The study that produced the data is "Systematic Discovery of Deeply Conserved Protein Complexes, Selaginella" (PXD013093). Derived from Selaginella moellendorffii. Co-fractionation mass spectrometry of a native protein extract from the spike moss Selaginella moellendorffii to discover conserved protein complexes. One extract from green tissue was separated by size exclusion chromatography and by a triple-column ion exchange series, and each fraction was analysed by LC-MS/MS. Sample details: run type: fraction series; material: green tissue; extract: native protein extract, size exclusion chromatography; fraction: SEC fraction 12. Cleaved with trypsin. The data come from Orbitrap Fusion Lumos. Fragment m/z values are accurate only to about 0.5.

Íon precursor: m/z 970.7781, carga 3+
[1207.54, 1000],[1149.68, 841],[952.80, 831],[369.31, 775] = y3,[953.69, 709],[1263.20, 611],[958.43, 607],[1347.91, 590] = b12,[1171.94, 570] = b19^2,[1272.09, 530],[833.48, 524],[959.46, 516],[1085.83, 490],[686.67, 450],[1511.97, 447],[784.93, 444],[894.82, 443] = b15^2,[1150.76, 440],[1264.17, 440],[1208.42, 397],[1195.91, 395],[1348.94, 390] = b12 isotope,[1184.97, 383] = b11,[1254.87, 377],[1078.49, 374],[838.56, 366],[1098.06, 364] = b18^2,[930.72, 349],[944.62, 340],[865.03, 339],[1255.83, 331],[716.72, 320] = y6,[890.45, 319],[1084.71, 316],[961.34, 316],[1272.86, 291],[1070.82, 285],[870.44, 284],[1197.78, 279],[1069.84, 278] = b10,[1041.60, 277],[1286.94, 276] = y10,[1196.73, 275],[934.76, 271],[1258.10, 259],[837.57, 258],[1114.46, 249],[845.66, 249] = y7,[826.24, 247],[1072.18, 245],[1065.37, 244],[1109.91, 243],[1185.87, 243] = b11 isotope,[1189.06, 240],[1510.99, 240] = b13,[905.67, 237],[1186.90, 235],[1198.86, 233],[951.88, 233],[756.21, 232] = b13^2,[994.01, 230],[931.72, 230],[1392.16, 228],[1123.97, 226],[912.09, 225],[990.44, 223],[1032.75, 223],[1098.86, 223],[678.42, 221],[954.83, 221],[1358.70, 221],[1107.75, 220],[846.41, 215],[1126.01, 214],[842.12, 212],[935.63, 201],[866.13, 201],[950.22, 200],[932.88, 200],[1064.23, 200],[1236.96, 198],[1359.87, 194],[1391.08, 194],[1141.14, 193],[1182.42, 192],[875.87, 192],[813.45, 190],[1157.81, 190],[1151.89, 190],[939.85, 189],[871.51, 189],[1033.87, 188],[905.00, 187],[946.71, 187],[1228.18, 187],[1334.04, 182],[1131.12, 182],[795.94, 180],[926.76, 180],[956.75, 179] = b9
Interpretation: VPSTPVEM(+15.99)VLDYYNYDYEFAEPPR
Probability: 90%
Alternative assignments: none close
Calculated monoisotopic mass: 2909.3106 Da; Measured neutral mass: 2909.312 Da; Order not fixed by the main ion series: V1-V9, D16-Y17, A20-E21, P22-R24